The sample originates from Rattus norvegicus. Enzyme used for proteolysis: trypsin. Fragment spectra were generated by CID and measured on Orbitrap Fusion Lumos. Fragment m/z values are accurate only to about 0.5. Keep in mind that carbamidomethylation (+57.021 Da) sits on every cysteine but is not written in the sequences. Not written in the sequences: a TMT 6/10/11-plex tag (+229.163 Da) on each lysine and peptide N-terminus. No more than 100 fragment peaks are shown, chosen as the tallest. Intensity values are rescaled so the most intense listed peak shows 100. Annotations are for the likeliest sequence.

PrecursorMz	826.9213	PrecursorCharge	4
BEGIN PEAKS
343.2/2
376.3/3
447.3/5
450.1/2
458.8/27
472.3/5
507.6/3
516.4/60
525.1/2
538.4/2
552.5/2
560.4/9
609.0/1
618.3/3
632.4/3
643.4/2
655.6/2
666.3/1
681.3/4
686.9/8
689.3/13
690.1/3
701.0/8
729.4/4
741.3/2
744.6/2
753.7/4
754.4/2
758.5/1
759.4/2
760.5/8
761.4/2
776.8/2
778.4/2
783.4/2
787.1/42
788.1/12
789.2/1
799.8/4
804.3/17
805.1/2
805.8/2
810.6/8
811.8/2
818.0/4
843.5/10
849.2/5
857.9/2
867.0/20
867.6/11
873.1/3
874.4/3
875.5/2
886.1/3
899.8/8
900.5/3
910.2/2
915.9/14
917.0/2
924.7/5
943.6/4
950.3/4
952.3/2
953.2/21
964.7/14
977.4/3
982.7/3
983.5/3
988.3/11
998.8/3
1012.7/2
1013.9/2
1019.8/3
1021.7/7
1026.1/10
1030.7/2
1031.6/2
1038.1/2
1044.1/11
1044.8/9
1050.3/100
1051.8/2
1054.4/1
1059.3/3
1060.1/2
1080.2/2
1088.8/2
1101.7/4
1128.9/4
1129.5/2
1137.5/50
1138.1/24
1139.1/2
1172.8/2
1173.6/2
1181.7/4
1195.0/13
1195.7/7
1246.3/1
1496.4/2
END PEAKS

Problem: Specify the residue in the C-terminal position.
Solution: Lysine [K].

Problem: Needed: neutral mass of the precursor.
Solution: From (m/z − 1.00728) × 4 we get 3303.656 Da.

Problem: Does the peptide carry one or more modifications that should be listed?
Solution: No.

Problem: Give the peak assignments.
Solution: 516.4 is y7++, 1137.5 is b15++, 787.1 is b9++, 458.8 is y6++, 953.2 is y15++, 867.0 is y13++, 964.7 is b12++, 689.3 is y4, 1195.0 is b16++, 988.3 is y21+++, 843.5 is b10++, 560.4 is y3, 810.6 is y12++, 701.0 is b7++, 760.5 is y5, 1021.7 is y16++, 447.3 is y2, 472.3 is b4++, 924.7 is y14++, 1181.7 is y18++, 943.6 is b4, 1101.7 is y17++, 632.4 is b6++, 376.3 is y1, 1080.2 is b14++, 552.5 is b5++, 761.4 is y5 iso1

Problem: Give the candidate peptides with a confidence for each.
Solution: INKECCHGDLLECADDRAELAK
Estimated probability: 0.99